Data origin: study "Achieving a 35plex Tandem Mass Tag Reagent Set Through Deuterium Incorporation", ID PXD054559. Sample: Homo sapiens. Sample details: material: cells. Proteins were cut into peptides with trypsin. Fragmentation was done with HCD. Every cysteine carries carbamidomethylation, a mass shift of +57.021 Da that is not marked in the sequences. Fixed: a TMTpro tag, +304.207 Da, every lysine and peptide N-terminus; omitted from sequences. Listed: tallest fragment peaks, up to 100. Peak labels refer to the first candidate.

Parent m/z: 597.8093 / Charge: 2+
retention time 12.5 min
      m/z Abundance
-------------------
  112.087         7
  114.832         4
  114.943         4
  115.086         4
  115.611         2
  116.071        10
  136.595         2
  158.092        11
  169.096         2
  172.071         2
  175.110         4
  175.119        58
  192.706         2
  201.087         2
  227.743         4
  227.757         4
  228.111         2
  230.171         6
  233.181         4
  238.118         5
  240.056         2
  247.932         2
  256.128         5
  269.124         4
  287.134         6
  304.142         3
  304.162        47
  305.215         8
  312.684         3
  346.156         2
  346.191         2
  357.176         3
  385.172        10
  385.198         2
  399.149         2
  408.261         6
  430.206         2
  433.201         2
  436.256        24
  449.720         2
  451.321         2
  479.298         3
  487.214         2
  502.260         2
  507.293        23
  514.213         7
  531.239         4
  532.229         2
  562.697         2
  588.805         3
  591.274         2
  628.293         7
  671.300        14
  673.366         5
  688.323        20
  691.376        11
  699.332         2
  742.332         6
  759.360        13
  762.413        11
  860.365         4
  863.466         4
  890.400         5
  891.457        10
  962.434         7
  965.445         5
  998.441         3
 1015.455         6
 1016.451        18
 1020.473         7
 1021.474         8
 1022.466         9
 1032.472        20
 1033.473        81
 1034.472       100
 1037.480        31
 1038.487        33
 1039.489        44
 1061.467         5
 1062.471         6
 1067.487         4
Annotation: 112.09 [R-NH3 immonium] | 158.09 [y1-NH3] | 175.12 [y1] | 238.12 [int. APS-H2O] | 256.13 [int. APS] | 287.13 [y2-NH3] | 304.16 [y2] | 305.22 [intact tag] | 385.17 [int. PSAE] | 408.26 [a1] | 433.20 [y3] | 436.26 [b1] | 479.30 [a2] | 487.21 [y4-NH3] | 507.29 [b2] | 514.21 [int. PSAEE] | 588.81 [precursor-H2O^2+] | 591.27 [y5] | 671.30 [y6-NH3] | 673.37 [b4-H2O] | 688.32 [y6] | 691.38 [b4] | 742.33 [y7-NH3] | 759.36 [y7] | 762.41 [b5] | 863.47 [a6] | 891.46 [b6]
Candidate sequences: {"MAPSAEER": "99%"}
Modified residues: only the fixed ones | Molecular formula: C43[13C]7H84N12[15N]2O17S | Calculated mass: 1193.6035 Da | Mass error: +0.4 ppm | Explained intensity: 39% | Cleavages seen: 7 of 7 | Source protein: Acyl-coenzyme A thioesterase 9, mitochondrial (ACOT9, Q9Y305) | Organism: Homo sapiens | Precursor neutral mass: 1193.604 Da | Residues the ladder does not order: none